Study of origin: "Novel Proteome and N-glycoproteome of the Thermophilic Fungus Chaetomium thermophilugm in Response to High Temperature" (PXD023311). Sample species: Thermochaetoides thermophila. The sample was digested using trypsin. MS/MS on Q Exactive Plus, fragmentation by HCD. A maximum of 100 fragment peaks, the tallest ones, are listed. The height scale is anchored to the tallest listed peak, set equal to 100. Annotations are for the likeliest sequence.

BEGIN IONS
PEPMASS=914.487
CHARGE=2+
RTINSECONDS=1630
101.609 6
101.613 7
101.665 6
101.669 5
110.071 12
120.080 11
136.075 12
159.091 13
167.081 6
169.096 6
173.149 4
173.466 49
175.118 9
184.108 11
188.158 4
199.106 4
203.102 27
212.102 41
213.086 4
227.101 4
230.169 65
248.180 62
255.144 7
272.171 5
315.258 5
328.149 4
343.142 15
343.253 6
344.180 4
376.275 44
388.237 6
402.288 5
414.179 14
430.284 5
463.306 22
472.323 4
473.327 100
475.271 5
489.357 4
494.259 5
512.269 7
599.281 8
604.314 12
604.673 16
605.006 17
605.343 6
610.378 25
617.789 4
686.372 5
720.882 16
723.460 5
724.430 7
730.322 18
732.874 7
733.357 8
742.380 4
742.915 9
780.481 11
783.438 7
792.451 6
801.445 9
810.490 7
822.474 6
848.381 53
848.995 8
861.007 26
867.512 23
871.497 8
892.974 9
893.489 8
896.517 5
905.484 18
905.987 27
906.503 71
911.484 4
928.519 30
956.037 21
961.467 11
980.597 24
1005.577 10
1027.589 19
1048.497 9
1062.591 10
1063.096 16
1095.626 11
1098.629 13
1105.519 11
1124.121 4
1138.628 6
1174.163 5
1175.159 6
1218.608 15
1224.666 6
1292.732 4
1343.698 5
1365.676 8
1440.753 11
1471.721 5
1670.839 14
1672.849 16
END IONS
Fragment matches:
376.275,y_1
463.306,y_2
610.378,y_3
723.460,y_4
780.481,y_5
867.512,y_6
980.597,y_7
1095.626,y_8
1224.666,y_9
1440.753,y_11
720.882,y_11++
388.237,b_2
475.271,b_3
604.314,b_4
733.357,b_5
848.381,b_6
961.467,b_7
1048.497,b_8
1105.519,b_9
1218.608,b_10
1365.676,b_11
905.484,prec-H2O++
905.987,prec-NH3++
120.080,F immonium
230.169,tag ion
Likeliest peptide: [+229.1629]-GTSEEDISGLFSK[+229.1629]
Match probability: 99%
PTMs: a TMT 6/10/11-plex tag on the N-terminus and a TMT 6/10/11-plex tag on K13
Backbone bonds with an ion: 11 of 12
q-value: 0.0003
Source protein: U4/U6 snRNA-associated-splicing factor PRP24 (CTHT_0047040, G0S9S9)
Residues: 777-789
Species: Chaetomium thermophilum
Stretches of unproven order: G1-T2